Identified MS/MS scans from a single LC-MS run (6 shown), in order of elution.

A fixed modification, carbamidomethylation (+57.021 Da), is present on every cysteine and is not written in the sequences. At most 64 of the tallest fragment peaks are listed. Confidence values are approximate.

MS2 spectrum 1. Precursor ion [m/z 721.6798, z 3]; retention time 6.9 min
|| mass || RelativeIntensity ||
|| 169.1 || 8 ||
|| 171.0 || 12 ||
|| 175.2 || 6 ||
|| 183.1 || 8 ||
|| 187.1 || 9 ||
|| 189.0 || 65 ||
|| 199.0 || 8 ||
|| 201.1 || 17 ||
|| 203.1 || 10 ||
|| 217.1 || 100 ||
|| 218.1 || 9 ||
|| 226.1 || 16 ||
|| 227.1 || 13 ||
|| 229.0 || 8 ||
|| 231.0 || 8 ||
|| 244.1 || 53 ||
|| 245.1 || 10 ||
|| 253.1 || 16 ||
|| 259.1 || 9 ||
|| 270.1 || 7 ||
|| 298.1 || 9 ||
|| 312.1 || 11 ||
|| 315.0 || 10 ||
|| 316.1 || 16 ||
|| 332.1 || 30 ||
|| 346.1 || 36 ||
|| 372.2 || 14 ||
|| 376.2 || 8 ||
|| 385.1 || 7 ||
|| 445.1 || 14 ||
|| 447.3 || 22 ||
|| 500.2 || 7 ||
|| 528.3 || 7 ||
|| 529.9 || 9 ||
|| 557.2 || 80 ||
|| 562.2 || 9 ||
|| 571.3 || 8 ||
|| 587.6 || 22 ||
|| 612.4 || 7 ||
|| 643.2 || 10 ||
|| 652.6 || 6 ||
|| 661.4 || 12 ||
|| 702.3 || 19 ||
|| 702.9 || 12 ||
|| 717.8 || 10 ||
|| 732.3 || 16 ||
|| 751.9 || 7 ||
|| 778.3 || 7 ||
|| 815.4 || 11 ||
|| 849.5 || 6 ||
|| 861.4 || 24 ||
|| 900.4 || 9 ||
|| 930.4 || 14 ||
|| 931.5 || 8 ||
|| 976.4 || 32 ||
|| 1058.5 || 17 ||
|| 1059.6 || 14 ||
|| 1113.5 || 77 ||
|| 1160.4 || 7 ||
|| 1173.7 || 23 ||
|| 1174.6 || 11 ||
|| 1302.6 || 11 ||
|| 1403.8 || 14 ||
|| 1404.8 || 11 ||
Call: SEVSEEVTEN[+0.9840]GTEEAAKKPK
Estimated probability: 98%
Protein: DNA-directed RNA polymerase I subunit RPA43 (POLR1F, Q3B726)
Location: 208-227
Organism: Homo sapiens
Marked peaks: 189.0 is a(2), 199.0 is b(2)-H2O, 217.1 is b(2), 226.1 is y(2)-H2O, 244.1 is y(2), 298.1 is b(3)-H2O, 316.1 is b(3), 372.2 is y(3), 385.1 is b(4)-H2O, 500.2 is y(4), 529.9 is y(10)^2, 571.3 is y(5), 587.6 is y(11)^2, 643.2 is b(6)-H2O, 661.4 is b(6), 702.3 is y(13)^2, 732.3 is a(7), 751.9 is y(14)^2, 861.4 is b(8), 900.4 is y(8), 1058.5 is y(10), 1059.6 is y(10) M+1, 1173.7 is y(11), 1174.6 is y(11) M+1, 1302.6 is y(12), 1403.8 is y(13), 1404.8 is y(13) M+1

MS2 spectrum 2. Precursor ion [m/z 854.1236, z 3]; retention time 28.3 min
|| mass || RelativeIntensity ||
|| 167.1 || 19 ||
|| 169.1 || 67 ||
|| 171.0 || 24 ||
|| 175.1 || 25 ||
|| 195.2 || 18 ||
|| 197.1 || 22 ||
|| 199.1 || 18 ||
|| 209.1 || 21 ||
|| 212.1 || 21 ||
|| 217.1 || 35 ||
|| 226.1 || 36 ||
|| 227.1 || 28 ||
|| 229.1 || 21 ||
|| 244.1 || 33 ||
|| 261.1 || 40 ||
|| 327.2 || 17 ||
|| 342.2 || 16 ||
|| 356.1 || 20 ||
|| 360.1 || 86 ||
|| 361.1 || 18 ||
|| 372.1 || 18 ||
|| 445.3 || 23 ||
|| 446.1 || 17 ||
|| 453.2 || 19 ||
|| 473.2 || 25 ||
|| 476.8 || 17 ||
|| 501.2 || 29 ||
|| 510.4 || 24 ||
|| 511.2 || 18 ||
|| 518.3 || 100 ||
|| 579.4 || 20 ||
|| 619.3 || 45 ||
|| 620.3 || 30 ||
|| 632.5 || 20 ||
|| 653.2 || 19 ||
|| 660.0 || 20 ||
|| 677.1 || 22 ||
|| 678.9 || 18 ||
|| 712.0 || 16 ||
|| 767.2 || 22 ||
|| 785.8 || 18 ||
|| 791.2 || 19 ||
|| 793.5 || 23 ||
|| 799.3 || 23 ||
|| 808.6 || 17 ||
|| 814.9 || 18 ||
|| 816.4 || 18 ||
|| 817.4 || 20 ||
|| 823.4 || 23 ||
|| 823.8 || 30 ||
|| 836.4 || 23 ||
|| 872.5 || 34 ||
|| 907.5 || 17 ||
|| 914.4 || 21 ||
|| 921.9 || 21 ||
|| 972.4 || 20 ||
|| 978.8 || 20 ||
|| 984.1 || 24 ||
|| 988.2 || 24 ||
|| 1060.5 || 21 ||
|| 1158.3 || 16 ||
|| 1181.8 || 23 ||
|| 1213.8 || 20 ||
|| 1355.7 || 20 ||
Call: LMDLLPKRELHGQNPVVTPCNK with an M+1 precursor
Estimated probability: 90%
Protein: Cleavage and polyadenylation specificity factor subunit 6 (CPSF6, Q16630)
Location: 140-161
Organism: Homo sapiens
Marked peaks: 217.1 is a(2), 244.1 is y(2)-NH3, 261.1 is y(2), 342.2 is b(3)-H2O or b(6)^2, 360.1 is b(3), 361.1 is b(3) M+1, 473.2 is b(4), 501.2 is y(4)-NH3, 518.3 is y(4), 619.3 is y(5), 793.5 is b(7)-H2O, 817.4 is y(7), 823.4 is b(14)^2, 914.4 is y(8), 1158.3 is y(20)^2

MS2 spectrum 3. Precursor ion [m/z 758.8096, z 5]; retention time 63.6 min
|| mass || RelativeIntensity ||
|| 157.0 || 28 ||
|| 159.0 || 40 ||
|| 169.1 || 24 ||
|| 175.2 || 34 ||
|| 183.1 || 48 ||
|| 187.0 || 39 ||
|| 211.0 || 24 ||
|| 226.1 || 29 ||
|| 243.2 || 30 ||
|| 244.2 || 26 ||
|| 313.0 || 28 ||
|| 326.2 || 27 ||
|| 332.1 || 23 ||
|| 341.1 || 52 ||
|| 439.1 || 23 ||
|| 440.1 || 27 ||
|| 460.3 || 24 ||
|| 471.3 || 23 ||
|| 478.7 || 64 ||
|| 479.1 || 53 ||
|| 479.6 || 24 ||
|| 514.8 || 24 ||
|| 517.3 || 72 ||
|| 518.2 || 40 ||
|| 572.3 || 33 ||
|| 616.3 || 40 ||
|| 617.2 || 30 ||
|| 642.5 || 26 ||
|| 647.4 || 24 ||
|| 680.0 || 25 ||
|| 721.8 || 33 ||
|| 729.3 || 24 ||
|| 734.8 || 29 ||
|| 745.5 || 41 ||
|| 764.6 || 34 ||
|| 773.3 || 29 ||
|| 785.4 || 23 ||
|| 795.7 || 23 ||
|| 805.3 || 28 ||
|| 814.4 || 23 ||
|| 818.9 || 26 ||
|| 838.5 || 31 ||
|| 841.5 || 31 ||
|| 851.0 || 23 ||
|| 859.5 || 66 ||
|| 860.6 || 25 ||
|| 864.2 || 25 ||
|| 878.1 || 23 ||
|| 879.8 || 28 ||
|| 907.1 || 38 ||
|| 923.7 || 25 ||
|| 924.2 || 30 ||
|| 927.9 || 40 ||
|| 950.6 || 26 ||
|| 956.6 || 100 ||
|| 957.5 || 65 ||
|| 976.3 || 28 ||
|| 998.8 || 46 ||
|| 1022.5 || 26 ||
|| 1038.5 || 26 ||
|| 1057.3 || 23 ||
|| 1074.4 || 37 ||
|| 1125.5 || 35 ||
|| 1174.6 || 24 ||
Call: KVPYAKPIPAQFQQAWMQNKVPIPAPNEVLNDR with an M+2 precursor
Estimated probability: 90%
Protein: pre-mRNA 3' end processing protein WDR33 (WDR33, Q9C0J8)
Location: 493-525
Organism: Homo sapiens
Marked peaks: 159.0 is W immonium, 175.2 is y(1), 460.3 is a(4), 471.3 is b(4)-NH3, 479.1 is y(8)^2, 517.3 is y(4), 616.3 is y(5), 745.5 is y(6), 818.9 is b(21)^3, 838.5 is y(15)^2, 859.5 is y(7), 860.6 is y(7) M+1, 927.9 is b(16)^2, 956.6 is y(8), 957.5 is y(8) M+1, 1057.3 is b(18)^2

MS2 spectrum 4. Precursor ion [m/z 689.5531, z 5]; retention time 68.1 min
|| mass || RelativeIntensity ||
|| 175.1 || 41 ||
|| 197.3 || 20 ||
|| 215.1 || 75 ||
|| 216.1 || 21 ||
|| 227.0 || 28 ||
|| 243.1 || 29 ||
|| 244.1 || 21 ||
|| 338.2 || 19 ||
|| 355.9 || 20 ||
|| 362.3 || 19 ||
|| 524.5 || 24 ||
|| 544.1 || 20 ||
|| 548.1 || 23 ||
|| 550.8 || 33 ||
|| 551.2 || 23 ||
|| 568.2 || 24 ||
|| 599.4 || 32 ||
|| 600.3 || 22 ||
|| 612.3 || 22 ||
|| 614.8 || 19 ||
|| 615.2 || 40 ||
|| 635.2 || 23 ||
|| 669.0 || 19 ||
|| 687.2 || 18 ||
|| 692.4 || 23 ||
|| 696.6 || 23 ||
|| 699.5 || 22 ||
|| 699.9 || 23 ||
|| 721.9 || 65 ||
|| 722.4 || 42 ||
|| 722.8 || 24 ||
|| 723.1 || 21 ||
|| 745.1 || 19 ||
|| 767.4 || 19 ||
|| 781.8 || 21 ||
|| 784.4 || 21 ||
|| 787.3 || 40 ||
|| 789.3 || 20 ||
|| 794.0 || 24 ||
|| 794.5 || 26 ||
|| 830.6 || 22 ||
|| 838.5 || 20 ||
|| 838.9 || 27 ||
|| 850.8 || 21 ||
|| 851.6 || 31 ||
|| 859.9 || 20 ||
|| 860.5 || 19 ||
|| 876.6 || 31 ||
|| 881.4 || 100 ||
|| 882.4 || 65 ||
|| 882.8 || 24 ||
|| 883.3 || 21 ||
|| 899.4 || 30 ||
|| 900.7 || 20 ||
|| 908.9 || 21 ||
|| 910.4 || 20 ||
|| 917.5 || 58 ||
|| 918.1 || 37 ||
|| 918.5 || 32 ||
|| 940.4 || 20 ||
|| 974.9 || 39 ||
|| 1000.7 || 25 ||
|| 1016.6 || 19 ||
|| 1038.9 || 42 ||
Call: EPSLRDSNPEEIEIDFETLKPSTLRELER with an M+1 precursor
Estimated probability: 90%
Protein: Bromodomain-containing protein 2 (BRD2, P25440)
Location: 673-701
Organism: Homo sapiens
Marked peaks: 175.1 is y(1), 227.0 is b(2), 550.8 is y(9)^2, 612.3 is y(15)^3, 614.8 is y(10)^2, 721.9 is y(12)^2, 767.4 is b(7)-H2O, 859.9 is y(14)^2, 899.4 is b(8), 917.5 is y(15)^2, 1038.9 is y(17)^2

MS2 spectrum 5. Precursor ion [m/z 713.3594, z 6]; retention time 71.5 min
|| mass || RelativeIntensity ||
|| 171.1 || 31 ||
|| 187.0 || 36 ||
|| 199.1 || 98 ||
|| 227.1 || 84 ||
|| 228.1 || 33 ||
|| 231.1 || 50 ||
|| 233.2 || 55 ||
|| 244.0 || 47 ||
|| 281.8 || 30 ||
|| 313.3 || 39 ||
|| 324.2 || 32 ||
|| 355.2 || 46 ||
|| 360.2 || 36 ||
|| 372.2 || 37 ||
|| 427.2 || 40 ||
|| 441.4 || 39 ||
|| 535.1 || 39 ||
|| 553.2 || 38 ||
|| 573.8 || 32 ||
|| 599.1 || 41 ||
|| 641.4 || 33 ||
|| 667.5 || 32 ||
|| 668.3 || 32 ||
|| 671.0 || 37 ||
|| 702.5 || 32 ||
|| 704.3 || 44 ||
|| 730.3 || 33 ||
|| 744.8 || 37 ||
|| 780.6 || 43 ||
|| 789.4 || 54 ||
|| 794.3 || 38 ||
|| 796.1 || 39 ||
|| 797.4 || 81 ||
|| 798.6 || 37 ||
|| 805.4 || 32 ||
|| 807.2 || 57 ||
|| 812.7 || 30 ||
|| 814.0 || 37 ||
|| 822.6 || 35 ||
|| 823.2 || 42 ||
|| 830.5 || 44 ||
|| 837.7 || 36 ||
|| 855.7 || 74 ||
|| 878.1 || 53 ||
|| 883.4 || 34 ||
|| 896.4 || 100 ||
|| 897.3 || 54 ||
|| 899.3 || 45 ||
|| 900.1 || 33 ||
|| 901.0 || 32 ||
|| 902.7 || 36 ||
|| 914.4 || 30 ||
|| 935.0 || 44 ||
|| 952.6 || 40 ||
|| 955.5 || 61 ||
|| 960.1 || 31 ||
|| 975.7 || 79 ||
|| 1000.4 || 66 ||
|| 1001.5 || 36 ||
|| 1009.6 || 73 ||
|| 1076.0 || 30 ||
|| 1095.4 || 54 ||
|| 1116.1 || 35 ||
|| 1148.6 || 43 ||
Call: LLQFLDQAVAHDPQTLEQNIMDKNYMAHLVEVQHER with an M+1 precursor
Estimated probability: 90%
Protein: Integrator complex subunit 1 (INTS1, Q8N201)
Location: 1261-1296
Organism: Homo sapiens
Marked peaks: 199.1 is a(2), 227.1 is b(2), 355.2 is b(3), 441.4 is y(3), 668.3 is y(5), 730.3 is b(6), 797.4 is y(6), 798.6 is y(6) M+1, 896.4 is y(7), 897.3 is y(7) M+1, 1009.6 is y(8), 1116.1 is y(28)^3

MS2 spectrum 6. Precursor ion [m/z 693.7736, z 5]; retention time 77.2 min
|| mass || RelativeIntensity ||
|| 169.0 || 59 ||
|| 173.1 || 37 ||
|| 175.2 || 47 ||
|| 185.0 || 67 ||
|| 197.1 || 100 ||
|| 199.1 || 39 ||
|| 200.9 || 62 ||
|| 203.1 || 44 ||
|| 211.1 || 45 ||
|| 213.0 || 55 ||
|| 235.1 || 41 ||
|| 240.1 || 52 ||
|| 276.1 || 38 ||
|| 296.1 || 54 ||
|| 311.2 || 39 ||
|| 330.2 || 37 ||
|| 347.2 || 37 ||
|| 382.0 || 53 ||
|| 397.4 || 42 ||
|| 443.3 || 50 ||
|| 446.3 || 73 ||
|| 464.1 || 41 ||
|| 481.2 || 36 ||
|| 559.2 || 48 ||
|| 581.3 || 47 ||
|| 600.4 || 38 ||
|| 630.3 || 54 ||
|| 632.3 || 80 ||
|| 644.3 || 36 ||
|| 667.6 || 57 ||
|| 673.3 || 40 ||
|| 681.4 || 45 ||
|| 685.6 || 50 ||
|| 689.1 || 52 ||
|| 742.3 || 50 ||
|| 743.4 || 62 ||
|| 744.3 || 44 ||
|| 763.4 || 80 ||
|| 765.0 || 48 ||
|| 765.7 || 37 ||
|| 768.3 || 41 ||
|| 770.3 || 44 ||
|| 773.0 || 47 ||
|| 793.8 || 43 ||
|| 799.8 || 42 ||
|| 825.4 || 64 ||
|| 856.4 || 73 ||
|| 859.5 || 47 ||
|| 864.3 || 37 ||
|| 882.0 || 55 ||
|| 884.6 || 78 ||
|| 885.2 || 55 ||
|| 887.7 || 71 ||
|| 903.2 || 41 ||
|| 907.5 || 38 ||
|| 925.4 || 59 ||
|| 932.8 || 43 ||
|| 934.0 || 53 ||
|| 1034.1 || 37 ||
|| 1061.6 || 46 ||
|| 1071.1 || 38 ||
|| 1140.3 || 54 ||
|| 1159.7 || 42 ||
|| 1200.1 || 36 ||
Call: KVQSDGQIVLVDDWIKLQISHEAAACITGLR with an M+1 precursor
Estimated probability: 85%
Protein: ATP-dependent RNA helicase A (DHX9, Q08211)
Location: 1074-1104
Organism: Homo sapiens
Marked peaks: 175.2 is y(1), 443.3 is b(4), 446.3 is y(4), 559.2 is y(5), 743.4 is b(7), 856.4 is b(8), 884.6 is y(16)^2, 1061.6 is y(10)

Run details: Sample origin: Homo sapiens. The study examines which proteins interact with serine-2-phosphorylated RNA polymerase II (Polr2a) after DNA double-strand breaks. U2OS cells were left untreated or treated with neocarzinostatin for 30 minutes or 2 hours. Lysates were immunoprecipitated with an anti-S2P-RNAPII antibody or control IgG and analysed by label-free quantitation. The sample: strain: U2OS; material: cell lysate immunoprecipitate; treatment: neocarzinostatin; time: 30 min; antibody: S2P-RNAPII; extract: immunoprecipitation, on-bead digestion. For digestion, trypsin was used. The peptide ions were fragmented by HCD; the mass spectrometer was Orbitrap Fusion Lumos. Fragments were measured at unit resolution, so match them within 0.5 m/z.